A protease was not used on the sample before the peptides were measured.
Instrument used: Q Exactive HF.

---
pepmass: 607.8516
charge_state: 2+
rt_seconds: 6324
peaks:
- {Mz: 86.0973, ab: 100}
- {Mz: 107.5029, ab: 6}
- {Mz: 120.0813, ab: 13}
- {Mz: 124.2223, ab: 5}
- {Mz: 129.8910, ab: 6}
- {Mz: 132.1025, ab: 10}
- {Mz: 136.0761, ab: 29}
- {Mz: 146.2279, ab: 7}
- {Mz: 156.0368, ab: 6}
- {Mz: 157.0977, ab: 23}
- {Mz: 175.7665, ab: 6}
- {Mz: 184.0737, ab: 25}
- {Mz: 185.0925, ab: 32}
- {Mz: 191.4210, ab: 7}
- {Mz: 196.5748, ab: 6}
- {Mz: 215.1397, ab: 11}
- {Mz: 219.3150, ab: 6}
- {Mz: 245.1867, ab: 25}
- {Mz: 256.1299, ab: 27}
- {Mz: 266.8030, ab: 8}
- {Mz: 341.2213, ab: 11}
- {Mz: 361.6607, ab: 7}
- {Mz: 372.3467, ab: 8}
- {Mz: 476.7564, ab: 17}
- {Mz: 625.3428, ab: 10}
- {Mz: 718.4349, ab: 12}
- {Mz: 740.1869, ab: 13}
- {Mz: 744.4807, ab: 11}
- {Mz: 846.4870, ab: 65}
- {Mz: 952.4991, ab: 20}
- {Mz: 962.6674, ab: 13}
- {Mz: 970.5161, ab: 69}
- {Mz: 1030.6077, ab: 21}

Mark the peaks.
{"imm. L/I": 86.10, "y(1)": 132.10, "a(2)": 157.10, "b(2)": 185.09, "internal-LT": 215.14, "y(2)": 245.19, "b(3)": 256.13, "b(9)-H2O++": 476.76, "y(6)": 718.43, "y(7)": 846.49, "b(9)-H2O": 952.50, "b(9)": 970.52, "y(9)": 1030.61}

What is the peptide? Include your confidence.
SPALQRCLTLL
Reliability: 99%

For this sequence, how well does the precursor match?
The error is +2.8 ppm relative to the theoretical m/z of 607.8499.

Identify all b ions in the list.
b2, b3 and b9.

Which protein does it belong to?
DnaJ homolog subfamily C member 14 (DNAJC14, Q6Y2X3), residues 371 to 381.

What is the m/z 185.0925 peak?
The signal at m/z 185.0925 is annotated b(2): the first 2 residues (SP), charge 1+.